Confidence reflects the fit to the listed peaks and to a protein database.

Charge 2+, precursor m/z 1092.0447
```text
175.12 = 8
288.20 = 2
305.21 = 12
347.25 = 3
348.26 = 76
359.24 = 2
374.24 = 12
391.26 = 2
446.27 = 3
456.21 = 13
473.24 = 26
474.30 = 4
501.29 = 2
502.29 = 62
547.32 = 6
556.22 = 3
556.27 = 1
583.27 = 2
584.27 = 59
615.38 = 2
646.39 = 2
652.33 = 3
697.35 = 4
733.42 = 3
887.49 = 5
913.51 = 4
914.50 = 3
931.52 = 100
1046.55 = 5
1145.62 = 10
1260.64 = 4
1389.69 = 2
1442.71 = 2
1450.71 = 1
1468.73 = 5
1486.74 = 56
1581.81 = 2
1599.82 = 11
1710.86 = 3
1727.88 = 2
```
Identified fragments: 175.12 (y1) | 288.20 (y2) | 359.24 (y3) | 446.27 (y4) | 547.32 (y5) | 646.39 (y6) | 733.42 (y7) | 931.52 (y9) | 1046.55 (y10) | 1145.62 (y11) | 1260.64 (y12) | 1389.69 (y13) | 1486.74 (y14) | 1599.82 (y15) | 1727.88 (y16) | 456.21 (b1) | 584.27 (b2) | 697.35 (b3) | 913.51 (y9-18) | 914.50 (y9-17) | 1468.73 (y14-18) | 1581.81 (y15-18) | 1710.86 (y16-17) | 556.27 (a2) | 556.22 (int(PEDVD)) | 305.21 (cleaved tag)
Peptide call: (+304.21)-C(+47.98)QLPEDVDPTSVTSALR
Probability: 90%
Modified residues: a TMTpro tag on the N-terminus and trioxidation on C1
Precursor mass error: +0.0 ppm
Share of listed intensity explained: 62%
Bonds covered: 15 of 16
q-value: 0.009
Protein: Heat shock protein beta-7 (HSPB7, Q9UBY9)
Location: 126-142
Precursor neutral mass: 2182.075 Da
Residues whose order the peaks leave open: P9-T10

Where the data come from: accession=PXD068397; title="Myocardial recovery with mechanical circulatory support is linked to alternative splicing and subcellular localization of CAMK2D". organism=Homo sapiens. Peptides were generated by digestion with trypsin. Instrument: Q Exactive HF-X. The software merged each recognised isotope cluster into one peak at charge 1.